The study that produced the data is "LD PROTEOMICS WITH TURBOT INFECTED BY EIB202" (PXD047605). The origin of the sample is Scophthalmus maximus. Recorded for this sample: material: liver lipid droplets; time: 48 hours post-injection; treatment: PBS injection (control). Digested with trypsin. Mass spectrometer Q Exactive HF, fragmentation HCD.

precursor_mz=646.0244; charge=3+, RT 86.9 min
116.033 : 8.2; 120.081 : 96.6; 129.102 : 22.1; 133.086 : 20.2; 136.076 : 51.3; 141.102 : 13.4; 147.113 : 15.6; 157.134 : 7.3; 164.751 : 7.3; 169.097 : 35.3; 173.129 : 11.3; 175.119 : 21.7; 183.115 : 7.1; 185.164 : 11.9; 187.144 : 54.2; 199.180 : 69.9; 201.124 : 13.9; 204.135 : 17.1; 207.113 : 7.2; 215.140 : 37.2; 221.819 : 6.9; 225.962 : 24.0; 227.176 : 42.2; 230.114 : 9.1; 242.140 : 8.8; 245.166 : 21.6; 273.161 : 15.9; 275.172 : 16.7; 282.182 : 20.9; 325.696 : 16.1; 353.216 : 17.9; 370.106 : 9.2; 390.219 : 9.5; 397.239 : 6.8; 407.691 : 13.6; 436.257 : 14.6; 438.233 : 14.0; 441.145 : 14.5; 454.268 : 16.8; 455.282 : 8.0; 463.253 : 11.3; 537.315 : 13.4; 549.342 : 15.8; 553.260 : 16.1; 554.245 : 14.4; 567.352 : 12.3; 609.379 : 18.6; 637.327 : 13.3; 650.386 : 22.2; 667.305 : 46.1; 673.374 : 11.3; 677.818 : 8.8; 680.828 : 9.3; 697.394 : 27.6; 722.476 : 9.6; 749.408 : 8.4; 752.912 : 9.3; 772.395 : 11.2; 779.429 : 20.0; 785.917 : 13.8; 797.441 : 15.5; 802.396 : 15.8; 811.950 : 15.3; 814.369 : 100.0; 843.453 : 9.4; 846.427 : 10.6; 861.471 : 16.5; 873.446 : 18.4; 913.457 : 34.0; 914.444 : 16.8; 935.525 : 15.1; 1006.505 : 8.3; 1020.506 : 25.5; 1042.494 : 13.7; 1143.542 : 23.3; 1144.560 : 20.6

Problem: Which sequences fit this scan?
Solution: LLPAIATLTEVFNDYAGK
Confidence: 90%

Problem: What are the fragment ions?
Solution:
Imm-F 120.081
y1-H2O 129.102
Imm-Y 136.076
y1 147.113
a2 199.180
y2 204.135
b2 227.176
y3 275.172
int LPA 282.182
int PAIA 353.216
y7++ 407.691
y4 438.233
int PAIAT 454.268
y5 553.260
int PAIATL 567.352
y6 667.305
y7 814.369
y16-H2O++ 846.427
y8 913.457
y9 1042.494
y10 1143.542

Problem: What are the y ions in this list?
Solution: y1, y2, y3, y4, y5, y6, y7, y8, y9 and y10.